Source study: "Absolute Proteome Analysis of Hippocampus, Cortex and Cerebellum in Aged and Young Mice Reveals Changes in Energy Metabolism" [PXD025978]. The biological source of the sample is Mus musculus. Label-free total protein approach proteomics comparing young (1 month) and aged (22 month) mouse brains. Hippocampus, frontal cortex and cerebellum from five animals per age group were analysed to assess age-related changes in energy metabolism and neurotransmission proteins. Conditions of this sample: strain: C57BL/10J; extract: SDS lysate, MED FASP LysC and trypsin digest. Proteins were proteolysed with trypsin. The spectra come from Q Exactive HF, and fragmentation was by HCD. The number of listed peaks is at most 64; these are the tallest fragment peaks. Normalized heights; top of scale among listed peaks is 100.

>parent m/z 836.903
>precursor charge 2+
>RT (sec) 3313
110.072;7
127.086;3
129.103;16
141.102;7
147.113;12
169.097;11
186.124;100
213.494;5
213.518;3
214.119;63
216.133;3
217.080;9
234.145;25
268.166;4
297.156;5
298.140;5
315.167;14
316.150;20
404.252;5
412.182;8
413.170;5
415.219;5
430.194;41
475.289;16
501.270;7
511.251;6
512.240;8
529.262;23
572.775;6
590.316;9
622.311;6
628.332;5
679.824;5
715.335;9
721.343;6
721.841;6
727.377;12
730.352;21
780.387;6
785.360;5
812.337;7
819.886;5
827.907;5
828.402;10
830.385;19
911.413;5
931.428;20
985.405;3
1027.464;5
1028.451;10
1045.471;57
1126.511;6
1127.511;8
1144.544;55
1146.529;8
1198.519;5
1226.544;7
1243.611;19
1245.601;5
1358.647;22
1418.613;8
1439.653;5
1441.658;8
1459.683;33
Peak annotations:
147.113: y1
234.145: y2
404.252: y4
475.289: y5
590.316: y6
727.377: y7
830.385: y8
931.428: y9
1045.471: y10
1144.544: y11
572.775: y11++
1243.611: y12
622.311: y12++
1358.647: y13
679.824: y13++
1459.683: y14
730.352: y14++
214.119: b2
315.167: b3
430.194: b4
529.262: b5
628.332: b6
1198.519: b11
1439.653: b14
129.103: y1-H2O
216.133: y2-H2O
1027.464: y10-H2O
1028.451: y10-NH3
1127.511: y11-NH3
721.343: y14-H2O++
721.841: y14-NH3++
297.156: b3-H2O
298.140: b3-NH3
412.182: b4-H2O
413.170: b4-NH3
511.251: b5-H2O
512.240: b5-NH3
186.124: a2
501.270: a5
217.080: internal TD
316.150: internal VTD
415.219: internal VTDV
110.072: imm. H
Candidate: NVTDVVNTCHDAGISK - secure
Molecular formula: C68H113N21O26S | Calculated monoisotopic mass: 1671.7886 Da | Share of listed intensity explained: 85% | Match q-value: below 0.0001 | Measured neutral mass: 1671.791 Da